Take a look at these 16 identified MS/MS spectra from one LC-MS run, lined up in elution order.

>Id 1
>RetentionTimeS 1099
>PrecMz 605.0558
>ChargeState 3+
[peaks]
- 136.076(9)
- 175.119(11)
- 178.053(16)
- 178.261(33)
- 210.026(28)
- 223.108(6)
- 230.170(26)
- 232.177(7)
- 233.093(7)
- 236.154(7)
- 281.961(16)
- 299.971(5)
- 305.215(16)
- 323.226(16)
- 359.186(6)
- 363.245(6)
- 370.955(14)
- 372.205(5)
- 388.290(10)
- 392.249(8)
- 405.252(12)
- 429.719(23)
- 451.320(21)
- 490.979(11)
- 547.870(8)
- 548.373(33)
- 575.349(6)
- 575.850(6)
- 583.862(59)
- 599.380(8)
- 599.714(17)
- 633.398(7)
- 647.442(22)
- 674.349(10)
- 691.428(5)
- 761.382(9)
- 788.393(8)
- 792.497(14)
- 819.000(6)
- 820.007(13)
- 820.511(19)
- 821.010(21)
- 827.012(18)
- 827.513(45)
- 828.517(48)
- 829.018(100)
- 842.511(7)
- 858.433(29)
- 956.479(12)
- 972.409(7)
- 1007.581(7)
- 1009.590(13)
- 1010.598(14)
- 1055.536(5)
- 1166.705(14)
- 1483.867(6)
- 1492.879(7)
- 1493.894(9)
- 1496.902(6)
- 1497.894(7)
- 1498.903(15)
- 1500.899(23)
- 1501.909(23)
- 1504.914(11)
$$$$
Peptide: [+304.2071]-RK[+304.2071]GTDVPK[+304.2071]
Conf.: very likely
Competing matches: -
Fragment matches: tag ion = 305.215; y1 = 451.320; y2 = 548.373; b5-NH3^2 = 575.349; b5-NH3^2 isotope = 575.850; b5^2 = 583.862; p-NH3^3 = 599.380; p-NH3^3 isotope = 599.714; b6^2 = 633.398; y3 = 647.442; b5 = 1166.705

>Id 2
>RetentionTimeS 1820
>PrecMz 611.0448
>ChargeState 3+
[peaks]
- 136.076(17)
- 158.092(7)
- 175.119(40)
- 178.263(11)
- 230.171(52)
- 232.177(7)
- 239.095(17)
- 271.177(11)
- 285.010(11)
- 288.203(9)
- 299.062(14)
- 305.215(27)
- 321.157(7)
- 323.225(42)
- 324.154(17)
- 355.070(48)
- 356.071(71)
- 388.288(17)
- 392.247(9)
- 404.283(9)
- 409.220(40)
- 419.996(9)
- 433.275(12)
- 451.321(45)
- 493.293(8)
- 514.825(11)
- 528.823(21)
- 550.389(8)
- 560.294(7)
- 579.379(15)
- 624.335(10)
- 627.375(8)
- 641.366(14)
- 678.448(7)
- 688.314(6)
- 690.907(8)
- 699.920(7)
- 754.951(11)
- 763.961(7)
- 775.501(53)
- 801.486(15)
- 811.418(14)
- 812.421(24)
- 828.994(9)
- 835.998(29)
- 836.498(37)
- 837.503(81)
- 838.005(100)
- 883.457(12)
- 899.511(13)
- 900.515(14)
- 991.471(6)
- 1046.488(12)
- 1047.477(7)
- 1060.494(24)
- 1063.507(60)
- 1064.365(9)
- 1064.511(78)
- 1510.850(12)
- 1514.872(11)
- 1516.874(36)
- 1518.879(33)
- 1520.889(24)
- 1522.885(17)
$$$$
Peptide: [+304.2071]-STMK[+304.2071]PVQK[+304.2071]
Conf.: very likely
Competing matches: -
Fragment matches: tag ion = 305.215; b1 = 392.247; y1 = 451.321; b2 = 493.293; b4^2 = 528.823; y2 = 579.379; b3 = 624.335; y3 = 678.448; b7^2 = 690.907; y4 = 775.501

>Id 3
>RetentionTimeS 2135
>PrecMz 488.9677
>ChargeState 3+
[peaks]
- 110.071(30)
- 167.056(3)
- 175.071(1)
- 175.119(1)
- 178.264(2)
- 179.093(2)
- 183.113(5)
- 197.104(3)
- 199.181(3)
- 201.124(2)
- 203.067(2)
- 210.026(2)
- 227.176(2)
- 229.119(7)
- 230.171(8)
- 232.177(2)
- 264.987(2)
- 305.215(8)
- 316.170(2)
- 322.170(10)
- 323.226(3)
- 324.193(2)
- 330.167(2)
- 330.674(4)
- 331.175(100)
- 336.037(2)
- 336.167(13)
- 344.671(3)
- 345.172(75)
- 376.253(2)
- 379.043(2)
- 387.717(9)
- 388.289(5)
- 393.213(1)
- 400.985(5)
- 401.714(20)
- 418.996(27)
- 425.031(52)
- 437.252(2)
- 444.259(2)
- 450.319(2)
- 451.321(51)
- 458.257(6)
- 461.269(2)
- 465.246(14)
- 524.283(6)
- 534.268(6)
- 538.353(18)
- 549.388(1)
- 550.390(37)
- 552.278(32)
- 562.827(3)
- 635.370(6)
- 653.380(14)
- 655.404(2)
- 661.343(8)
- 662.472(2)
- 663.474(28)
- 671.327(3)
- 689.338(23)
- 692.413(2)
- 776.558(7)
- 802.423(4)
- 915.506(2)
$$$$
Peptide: [+304.2071]-C[+57.0215]SHLLVK[+304.2071]
Conf.: near certain
Competing matches: -
Fragment matches: immonium H = 110.071; internal LL-CO = 199.181; internal LL = 227.176; tag ion = 305.215; b3-H2O^2 = 336.167; b3^2 = 345.172; b4^2 = 401.714; a1 = 437.252; y1 = 451.321; b5^2 = 458.257; b1 = 465.246; a2 = 524.283; b2-H2O = 534.268; y2 = 550.390; b2 = 552.278; a3 = 661.343; y3 = 663.474; b3-H2O = 671.327; b3 = 689.338; y4 = 776.558; b4 = 802.423; b5 = 915.506

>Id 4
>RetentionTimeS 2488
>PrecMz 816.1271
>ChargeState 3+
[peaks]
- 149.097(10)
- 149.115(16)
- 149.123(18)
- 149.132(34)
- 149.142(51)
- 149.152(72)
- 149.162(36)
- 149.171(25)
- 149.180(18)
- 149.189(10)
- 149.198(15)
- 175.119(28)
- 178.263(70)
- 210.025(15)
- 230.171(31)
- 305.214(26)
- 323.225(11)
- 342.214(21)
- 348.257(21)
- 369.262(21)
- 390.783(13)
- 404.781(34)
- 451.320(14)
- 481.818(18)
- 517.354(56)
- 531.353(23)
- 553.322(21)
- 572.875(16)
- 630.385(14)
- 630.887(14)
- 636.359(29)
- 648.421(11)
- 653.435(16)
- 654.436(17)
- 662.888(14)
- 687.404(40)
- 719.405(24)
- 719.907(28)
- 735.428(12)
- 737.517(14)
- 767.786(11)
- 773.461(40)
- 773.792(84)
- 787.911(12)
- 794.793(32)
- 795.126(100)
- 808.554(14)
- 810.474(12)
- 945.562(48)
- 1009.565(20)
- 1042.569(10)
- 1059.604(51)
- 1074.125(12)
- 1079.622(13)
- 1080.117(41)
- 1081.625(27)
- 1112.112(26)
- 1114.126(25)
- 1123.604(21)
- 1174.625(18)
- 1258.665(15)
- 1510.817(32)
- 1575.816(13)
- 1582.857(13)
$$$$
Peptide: [+304.2071]-K[+304.2071]APGVM[+15.9949]DNPLVM[+15.9949]HQLR
Conf.: very likely
Competing matches: -
Fragment matches: y1 = 175.119; tag ion = 305.214; b1^2 = 369.262; b2^2 = 404.781; b4^2 = 481.818; b5^2 = 531.353; y4 = 553.322; y5-CH4SO = 636.359; b8^2 = 719.405; b8^2 isotope = 719.907; y6-CH4SO = 735.428; b1 = 737.517; p-CH4SO^3 = 794.793; b2 = 808.554; y8-CH4SO = 945.562; y8 = 1009.565; y9-CH4SO = 1059.604; y9 = 1123.604

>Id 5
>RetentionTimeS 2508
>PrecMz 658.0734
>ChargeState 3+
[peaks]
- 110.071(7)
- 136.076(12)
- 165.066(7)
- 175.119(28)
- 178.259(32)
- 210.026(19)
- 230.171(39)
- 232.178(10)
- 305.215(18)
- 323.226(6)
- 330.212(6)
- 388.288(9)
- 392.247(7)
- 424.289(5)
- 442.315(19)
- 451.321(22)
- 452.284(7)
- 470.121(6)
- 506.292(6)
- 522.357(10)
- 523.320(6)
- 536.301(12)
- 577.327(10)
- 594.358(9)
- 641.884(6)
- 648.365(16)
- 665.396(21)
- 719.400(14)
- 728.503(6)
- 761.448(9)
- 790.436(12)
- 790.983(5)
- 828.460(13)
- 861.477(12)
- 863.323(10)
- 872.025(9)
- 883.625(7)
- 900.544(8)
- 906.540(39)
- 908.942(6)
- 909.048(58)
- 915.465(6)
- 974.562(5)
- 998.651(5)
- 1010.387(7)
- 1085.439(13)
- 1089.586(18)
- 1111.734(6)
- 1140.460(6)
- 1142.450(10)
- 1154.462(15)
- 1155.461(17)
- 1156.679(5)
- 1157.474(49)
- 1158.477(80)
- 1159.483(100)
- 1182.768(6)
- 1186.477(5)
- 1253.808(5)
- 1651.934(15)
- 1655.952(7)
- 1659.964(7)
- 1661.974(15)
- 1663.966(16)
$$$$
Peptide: [+304.2071]-SNAAAAALDK[+304.2071]K[+304.2071]
Conf.: near certain
Competing matches: -
Fragment matches: tag ion = 305.215; b1 = 392.247; y2^2 = 442.315; y1 = 451.321; b2 = 506.292; b3 = 577.327; b4 = 648.365; b5 = 719.400; b10^2 = 761.448; b6 = 790.436; y10^2 = 790.983; b7 = 861.477; y2 = 883.625; b8 = 974.562; y3 = 998.651; b9 = 1089.586; y4 = 1111.734; y5 = 1182.768; y6 = 1253.808

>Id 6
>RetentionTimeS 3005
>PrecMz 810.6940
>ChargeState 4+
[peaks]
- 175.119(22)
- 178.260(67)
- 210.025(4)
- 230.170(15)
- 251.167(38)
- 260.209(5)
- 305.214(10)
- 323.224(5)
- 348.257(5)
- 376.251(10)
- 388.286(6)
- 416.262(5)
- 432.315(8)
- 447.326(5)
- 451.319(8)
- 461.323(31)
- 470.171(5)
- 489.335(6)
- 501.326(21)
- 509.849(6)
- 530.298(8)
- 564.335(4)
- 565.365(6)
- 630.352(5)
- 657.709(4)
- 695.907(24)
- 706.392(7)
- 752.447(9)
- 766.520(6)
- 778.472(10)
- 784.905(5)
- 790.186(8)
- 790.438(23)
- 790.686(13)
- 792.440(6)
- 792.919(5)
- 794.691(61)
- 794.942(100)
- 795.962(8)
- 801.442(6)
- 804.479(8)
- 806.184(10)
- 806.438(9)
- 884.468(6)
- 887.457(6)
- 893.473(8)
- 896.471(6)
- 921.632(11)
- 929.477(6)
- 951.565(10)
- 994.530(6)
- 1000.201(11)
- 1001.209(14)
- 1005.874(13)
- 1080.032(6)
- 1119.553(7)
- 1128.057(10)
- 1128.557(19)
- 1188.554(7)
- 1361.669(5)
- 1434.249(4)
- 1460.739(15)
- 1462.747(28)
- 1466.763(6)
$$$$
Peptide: [+304.2071]-ALK[+304.2071]PPC[+57.0215]DLSM[+15.9949]QSVEIAGTTDGIRR
Conf.: very likely
Competing matches: -
Fragment matches: y1 = 175.119; y4^2 = 251.167; tag ion = 305.214; a1 = 348.257; b1 = 376.251; b3^2 = 461.323; internal PPC[+57.0215]D = 470.171; b2 = 489.335; y4 = 501.326; b4^2 = 509.849; y10^2 = 530.298; b7^2 = 695.907; b8^2 = 752.447; p-CH4SO^4 = 794.691; p-CH4SO^4 isotope = 794.942; b9^2 = 795.962; p-H2O^4 = 806.184; p-NH3^4 = 806.438; b3 = 921.632; y9-NH3 = 929.477

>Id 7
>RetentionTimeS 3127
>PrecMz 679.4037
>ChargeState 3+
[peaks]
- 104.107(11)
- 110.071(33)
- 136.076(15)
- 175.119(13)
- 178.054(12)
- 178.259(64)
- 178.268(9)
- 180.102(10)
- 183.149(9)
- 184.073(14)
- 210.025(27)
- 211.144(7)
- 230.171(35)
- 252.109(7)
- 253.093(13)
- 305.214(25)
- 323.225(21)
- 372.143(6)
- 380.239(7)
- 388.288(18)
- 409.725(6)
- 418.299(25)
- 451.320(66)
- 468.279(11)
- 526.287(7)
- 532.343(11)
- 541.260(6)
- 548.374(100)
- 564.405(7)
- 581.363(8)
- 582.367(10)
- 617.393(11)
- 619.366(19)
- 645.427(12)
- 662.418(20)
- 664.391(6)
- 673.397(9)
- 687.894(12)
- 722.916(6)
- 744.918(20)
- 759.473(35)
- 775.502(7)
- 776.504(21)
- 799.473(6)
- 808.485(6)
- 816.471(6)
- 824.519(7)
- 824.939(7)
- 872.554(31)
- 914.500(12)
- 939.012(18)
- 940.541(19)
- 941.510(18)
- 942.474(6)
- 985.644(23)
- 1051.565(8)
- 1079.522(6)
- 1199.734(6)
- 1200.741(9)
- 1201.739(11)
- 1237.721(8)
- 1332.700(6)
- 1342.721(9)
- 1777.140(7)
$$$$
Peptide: [+304.2071]-INLNLIHDHNPK[+304.2071]
Conf.: near certain
Competing matches: -
Fragment matches: immonium H = 110.071; internal HN = 252.109; internal HD = 253.093; tag ion = 305.214; b1 = 418.299; y1 = 451.320; y6^2 = 526.287; b2 = 532.343; y2 = 548.374; b8^2 = 619.366; b3 = 645.427; y3 = 662.418; p-H2O^3 = 673.397; b9^2 = 687.894; b10^2 = 744.918; b4 = 759.473; y4 = 799.473; b5 = 872.554; y5 = 914.500; b6 = 985.644; y6 = 1051.565; b8 = 1237.721

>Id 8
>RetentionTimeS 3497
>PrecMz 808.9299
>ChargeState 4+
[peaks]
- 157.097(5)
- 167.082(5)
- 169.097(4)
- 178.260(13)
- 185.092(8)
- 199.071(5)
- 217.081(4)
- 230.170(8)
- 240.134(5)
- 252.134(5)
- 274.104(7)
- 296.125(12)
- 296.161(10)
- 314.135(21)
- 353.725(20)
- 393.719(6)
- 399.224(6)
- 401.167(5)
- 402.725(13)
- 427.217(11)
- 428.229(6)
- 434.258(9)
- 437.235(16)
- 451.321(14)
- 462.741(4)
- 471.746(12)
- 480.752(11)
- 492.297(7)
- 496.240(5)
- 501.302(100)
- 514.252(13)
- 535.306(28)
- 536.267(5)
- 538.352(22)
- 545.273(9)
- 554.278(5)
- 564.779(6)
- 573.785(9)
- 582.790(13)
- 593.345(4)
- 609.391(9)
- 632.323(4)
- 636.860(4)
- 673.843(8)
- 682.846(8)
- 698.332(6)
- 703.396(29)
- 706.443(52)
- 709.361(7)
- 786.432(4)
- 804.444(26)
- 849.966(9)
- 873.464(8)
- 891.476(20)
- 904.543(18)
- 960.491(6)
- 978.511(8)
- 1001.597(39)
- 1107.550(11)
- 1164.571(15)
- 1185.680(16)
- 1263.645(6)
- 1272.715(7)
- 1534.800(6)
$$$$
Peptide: [+304.2071]-ETPATSSEGVTAVPSEISPSPPTPASK[+304.2071]
Conf.: very likely
Competing matches: -
Fragment matches: internal GV = 157.097; internal PS-H2O = 167.082; internal PA = 169.097; internal PS = 185.092; internal SE-H2O = 199.071; internal SE = 217.081; internal SEG = 274.104; internal PSE-H2O = 296.125; internal PPT = 296.161; internal PSE = 314.135; y4^2 = 353.725; internal PSEI = 427.217; b1 = 434.258; y1 = 451.321; y7-H2O^2 = 492.297; y7^2 = 501.302; internal PSEIS = 514.252; b2 = 535.306; y2 = 538.352; y9^2 = 593.345; y3 = 609.391; y10^2 = 636.860; b4 = 703.396; y4 = 706.443; b5-H2O = 786.432; b5 = 804.444; y14^2 = 849.966; b6-H2O = 873.464; b6 = 891.476; y6 = 904.543; b7-H2O = 960.491; b7 = 978.511; y7 = 1001.597; b8 = 1107.550; b9 = 1164.571; y9 = 1185.680; b10 = 1263.645; y10 = 1272.715; b13 = 1534.800

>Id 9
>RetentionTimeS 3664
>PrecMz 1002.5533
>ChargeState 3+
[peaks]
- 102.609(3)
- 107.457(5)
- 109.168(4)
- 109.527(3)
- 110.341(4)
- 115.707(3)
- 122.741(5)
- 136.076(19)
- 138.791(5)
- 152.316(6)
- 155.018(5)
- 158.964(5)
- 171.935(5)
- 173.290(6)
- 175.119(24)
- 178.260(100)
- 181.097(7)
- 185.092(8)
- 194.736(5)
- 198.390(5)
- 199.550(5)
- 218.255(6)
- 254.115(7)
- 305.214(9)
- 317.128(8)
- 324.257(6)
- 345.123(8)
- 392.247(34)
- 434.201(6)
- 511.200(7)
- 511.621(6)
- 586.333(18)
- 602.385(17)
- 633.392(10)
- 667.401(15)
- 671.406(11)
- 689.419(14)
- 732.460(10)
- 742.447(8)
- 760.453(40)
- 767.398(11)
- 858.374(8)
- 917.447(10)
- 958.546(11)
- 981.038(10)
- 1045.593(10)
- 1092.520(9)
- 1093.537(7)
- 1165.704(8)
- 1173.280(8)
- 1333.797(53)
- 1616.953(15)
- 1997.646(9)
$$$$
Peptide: [+304.2071]-SPLSAPTSPC[+57.0215]SPSVPAFK[+304.2071]PSQVR
Conf.: near certain
Competing matches: -
Fragment matches: y1 = 175.119; internal SP = 185.092; tag ion = 305.214; internal SPC[+57.0215] = 345.123; b1 = 392.247; y5 = 586.333; b3 = 602.385; y9^2 = 667.401; b4-H2O = 671.406; b4 = 689.419; a5 = 732.460; b5-H2O = 742.447; b5 = 760.453; b7 = 958.546; y15^2 = 981.038; b8 = 1045.593; y7 = 1165.704; y9 = 1333.797; y12 = 1616.953

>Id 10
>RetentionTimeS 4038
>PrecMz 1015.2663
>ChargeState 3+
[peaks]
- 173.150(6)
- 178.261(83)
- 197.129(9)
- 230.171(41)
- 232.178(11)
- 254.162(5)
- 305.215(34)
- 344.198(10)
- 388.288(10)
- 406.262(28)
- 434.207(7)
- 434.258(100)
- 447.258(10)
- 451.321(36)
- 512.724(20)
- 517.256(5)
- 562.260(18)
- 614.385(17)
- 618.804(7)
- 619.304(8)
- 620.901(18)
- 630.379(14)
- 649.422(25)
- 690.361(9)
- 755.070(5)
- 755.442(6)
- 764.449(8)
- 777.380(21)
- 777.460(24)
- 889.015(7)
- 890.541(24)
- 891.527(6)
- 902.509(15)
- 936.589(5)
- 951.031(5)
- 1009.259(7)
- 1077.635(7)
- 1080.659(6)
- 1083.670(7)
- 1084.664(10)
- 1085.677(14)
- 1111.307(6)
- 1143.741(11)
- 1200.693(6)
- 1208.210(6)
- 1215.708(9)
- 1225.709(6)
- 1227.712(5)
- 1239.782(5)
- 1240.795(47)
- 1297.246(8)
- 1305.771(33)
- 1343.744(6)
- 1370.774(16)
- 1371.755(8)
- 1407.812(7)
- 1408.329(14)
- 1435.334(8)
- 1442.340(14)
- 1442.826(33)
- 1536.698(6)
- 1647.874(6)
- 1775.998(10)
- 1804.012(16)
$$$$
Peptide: [+304.2071]-EPVFIPRPGITYEPPK[+304.2071]YK[+304.2071]
Conf.: very likely
Competing matches: -
Fragment matches: internal PV = 197.129; internal PR = 254.162; tag ion = 305.215; internal PVF = 344.198; a1 = 406.262; b1 = 434.258; y1 = 451.321; y2 = 614.385; y5^2 = 620.901; b3 = 630.379; b5 = 890.541; b13^2 = 902.509; b14^2 = 951.031; p-H2O^3 = 1009.259; y13^2 = 1077.635; y4 = 1143.741; b16^2 = 1215.708; y5 = 1240.795; b17^2 = 1297.246; y17^2 = 1305.771; a13 = 1775.998; b13 = 1804.012

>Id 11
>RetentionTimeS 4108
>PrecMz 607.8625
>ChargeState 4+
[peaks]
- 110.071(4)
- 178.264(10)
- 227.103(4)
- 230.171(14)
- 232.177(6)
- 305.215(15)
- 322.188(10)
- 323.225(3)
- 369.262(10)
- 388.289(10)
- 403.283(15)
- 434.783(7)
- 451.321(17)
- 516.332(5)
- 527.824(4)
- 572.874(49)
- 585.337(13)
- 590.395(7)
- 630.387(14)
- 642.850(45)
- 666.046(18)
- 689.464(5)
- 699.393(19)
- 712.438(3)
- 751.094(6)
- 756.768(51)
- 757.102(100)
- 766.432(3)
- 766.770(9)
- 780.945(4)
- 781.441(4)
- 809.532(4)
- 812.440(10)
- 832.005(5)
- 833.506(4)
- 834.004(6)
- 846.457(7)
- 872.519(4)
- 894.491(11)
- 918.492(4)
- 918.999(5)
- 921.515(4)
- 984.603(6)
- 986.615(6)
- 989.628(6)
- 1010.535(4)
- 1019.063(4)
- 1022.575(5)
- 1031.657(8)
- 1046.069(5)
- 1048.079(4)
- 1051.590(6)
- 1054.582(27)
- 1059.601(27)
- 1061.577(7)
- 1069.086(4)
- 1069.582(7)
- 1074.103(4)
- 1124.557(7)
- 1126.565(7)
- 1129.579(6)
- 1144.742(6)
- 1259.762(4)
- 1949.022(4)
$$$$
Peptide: [+304.2071]-K[+304.2071]MWDDLPEVVRK[+304.2071]
Conf.: near certain
Competing matches: -
Fragment matches: tag ion = 305.215; b1^2 = 369.262; y4^2 = 403.283; b2^2 = 434.783; y1 = 451.321; y6^2 = 516.332; b3^2 = 527.824; y7^2 = 572.874; b4^2 = 585.337; y2-NH3 = 590.395; y8^2 = 630.387; b5^2 = 642.850; y3-NH3 = 689.464; b6^2 = 699.393; y10^2 = 780.945; y10^2 isotope = 781.441; b8^2 = 812.440; y11^2 = 846.457; y6 = 1031.657; y7 = 1144.742; y8 = 1259.762

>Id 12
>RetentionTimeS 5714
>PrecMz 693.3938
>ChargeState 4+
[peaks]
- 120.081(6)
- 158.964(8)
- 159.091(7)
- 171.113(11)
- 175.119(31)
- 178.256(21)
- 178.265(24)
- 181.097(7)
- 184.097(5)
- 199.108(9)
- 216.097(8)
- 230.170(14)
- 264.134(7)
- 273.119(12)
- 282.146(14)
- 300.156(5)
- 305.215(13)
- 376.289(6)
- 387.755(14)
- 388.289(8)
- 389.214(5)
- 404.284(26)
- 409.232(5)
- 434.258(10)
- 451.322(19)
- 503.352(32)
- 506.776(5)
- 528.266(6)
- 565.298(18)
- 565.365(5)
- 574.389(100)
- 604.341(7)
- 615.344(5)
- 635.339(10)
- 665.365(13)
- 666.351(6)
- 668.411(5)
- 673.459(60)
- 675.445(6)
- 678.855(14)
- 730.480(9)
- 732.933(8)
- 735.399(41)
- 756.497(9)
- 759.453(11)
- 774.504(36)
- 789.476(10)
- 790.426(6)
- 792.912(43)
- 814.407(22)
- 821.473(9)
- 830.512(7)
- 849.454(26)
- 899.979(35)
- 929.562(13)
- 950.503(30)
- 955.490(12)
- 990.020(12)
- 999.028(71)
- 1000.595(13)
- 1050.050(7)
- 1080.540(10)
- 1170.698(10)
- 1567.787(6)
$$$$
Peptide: [+304.2071]-VVAVTPTTLDLSWLRPQAEVDR
Conf.: near certain
Competing matches: -
Fragment matches: immonium W = 159.091; internal VA = 171.113; y1 = 175.119; internal TP-H2O = 181.097; internal TP = 199.108; y2-NH3 = 273.119; internal TPT-H2O = 282.146; internal TPT = 300.156; tag ion = 305.215; a1 = 376.289; y3 = 389.214; b1 = 404.284; b2 = 503.352; internal PTTLD = 528.266; b3 = 574.389; y10^2 = 635.339; y17^3 = 666.351; b4 = 673.459; y11^2 = 678.855; y12^2 = 735.399; b5-H2O = 756.497; b5 = 774.504; y13^2 = 792.912; y7 = 814.407; y14^2 = 849.454; y15^2 = 899.979; y16^2 = 950.503; y17-H2O^2 = 990.020; y17^2 = 999.028; y13-NH3 = 1567.787

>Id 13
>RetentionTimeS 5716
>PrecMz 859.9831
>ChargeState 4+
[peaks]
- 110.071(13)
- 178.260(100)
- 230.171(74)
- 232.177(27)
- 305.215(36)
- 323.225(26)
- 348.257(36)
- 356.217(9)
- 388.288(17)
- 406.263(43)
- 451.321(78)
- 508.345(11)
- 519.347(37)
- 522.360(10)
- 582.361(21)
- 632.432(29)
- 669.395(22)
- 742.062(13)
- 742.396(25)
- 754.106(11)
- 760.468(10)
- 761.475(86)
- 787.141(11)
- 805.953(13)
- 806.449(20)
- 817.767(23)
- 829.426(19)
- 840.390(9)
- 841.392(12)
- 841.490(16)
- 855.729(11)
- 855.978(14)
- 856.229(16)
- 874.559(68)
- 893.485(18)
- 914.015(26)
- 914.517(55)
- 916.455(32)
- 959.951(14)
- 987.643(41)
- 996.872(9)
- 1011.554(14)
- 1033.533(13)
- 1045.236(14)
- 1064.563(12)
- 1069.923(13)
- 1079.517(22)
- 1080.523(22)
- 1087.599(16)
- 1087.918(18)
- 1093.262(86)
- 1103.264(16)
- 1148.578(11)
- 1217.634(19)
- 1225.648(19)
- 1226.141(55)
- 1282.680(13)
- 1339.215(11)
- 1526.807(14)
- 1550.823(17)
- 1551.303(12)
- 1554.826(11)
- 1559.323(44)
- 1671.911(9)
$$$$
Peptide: [+304.2071]-TLLELIPELRDNDK[+304.2071]VYSC[+57.0215]SMK[+304.2071]
Conf.: near certain
Competing matches: -
Fragment matches: tag ion = 305.215; internal LLE = 356.217; b1 = 406.263; y1 = 451.321; b2 = 519.347; y2 = 582.361; b3 = 632.432; y3 = 669.395; y13^3 = 742.062; y13^3 isotope = 742.396; b4 = 761.475; y8^2 = 805.953; y8^2 isotope = 806.449; y4 = 829.426; p-NH3^4 = 855.729; p-NH3^4 isotope = 855.978; p-NH3^4 2nd isotope = 856.229; b5 = 874.559; b13^2 = 914.015; b13^2 isotope = 914.517; y5 = 916.455; b6 = 987.643; y6 = 1079.517; y6 isotope = 1080.523; y15^2 = 1225.648

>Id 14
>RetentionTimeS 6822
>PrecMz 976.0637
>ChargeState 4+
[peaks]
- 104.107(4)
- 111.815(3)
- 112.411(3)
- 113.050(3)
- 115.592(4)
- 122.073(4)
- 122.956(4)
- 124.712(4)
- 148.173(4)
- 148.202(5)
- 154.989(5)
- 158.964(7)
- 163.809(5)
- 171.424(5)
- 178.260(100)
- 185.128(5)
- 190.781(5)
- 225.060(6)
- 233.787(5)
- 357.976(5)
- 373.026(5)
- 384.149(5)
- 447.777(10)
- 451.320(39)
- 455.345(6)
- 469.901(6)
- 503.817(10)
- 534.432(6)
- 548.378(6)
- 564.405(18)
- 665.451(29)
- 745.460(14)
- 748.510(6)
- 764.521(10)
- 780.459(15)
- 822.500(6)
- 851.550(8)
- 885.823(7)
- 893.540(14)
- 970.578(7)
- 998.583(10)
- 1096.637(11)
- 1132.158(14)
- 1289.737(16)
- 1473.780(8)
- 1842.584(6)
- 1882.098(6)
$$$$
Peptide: [+304.2071]-TFINIIVLDRPGPPTGPVAISDITEESVTLK[+304.2071]
Conf.: very likely
Competing matches: -
Fragment matches: internal AI = 185.128; y1 = 451.320; y2 = 564.405; y3 = 665.451; b10^2 = 745.460; y4 = 764.521; b4 = 780.459; b12^2 = 822.500; y5 = 851.550; b5 = 893.540; b16^2 = 998.583; b18^2 = 1096.637; b19^2 = 1132.158; b22^2 = 1289.737

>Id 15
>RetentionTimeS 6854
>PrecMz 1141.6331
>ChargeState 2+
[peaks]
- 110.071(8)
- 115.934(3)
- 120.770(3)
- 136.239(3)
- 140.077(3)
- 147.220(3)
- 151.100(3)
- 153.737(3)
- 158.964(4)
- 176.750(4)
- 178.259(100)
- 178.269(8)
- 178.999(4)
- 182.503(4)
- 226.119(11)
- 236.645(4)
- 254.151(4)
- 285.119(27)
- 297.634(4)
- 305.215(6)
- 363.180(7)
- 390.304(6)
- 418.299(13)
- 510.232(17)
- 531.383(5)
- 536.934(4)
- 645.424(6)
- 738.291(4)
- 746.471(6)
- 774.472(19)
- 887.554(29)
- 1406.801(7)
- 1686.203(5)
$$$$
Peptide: [+304.2071]-IINELPQFFPVGLPQHE
Conf.: near certain
Competing matches: -
Fragment matches: immonium H = 110.071; internal PQ = 226.119; internal PVG = 254.151; y2 = 285.119; tag ion = 305.215; internal PQH = 363.180; a1 = 390.304; b1 = 418.299; y4 = 510.232; b2 = 531.383; b3 = 645.424; a4 = 746.471; b4 = 774.472; b5 = 887.554; b9 = 1406.801

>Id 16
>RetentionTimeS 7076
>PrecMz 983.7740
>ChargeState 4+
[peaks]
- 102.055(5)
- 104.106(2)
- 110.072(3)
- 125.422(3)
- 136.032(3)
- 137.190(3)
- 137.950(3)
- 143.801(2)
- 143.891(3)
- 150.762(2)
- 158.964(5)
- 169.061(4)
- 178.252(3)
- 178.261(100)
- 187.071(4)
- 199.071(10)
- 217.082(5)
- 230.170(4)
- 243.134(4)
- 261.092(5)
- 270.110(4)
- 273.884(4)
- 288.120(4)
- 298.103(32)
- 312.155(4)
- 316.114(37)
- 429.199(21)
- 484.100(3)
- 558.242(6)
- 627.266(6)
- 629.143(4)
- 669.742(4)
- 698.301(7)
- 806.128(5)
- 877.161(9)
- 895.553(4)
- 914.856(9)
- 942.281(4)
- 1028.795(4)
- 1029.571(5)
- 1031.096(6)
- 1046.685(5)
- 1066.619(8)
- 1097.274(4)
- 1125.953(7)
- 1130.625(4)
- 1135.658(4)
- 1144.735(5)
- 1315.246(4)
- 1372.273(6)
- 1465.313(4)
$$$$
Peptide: [+42.0106]-GSELESAMETLINVFHAHSGK[+304.2071]EGDK[+304.2071]YK[+304.2071]
Conf.: very likely
Competing matches: -
Fragment matches: immonium E = 102.055; immonium H = 110.072; b2-H2O = 169.061; b2 = 187.071; internal SE-H2O = 199.071; internal SE = 217.082; internal EL = 243.134; internal ME = 261.092; a3 = 288.120; b3-H2O = 298.103; b3 = 316.114; b4 = 429.199; b5 = 558.242; b6-H2O = 627.266; b7-H2O = 698.301; y13^3 = 806.128; y15^3 = 877.161; y16^3 = 914.856; y10^2 = 1031.096; y3 = 1046.685; y11^2 = 1066.619; y15^2 = 1315.246

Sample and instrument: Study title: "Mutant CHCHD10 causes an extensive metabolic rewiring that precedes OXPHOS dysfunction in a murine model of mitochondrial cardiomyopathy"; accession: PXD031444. The specimen is from Mus musculus. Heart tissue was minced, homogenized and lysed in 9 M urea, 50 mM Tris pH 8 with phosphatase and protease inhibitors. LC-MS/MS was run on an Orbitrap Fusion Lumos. Sample details: material: heart. The protease here was trypsin. Spectra were recorded on Orbitrap Fusion Lumos using HCD fragmentation.